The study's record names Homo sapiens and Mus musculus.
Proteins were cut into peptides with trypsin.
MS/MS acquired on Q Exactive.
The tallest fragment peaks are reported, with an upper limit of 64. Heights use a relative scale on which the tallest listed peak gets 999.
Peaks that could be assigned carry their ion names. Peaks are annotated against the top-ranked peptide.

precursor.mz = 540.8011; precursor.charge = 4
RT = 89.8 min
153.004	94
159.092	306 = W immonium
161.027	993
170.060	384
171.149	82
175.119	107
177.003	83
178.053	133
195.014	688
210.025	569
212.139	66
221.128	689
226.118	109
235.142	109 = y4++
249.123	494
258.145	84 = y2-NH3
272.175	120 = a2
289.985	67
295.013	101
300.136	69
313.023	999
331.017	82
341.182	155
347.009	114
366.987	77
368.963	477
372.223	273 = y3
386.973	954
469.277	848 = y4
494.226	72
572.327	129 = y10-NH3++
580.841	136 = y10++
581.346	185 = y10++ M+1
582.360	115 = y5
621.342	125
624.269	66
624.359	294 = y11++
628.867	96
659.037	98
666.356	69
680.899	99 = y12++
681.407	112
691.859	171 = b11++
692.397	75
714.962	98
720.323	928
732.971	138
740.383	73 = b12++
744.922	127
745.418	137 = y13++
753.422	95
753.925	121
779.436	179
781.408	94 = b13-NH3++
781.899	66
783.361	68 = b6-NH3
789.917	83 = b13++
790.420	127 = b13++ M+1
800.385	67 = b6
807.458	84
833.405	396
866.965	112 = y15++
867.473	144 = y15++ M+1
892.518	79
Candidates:
  WLKDQELSPREPVLPPQK (0.99)
Molecular formula: C99H158N26O28 | Intensity explained: 26% | Observed mass: 2159.175 Da | Stretches of unproven order: W1-K3, D4-Q5, P9-E11, P16-K18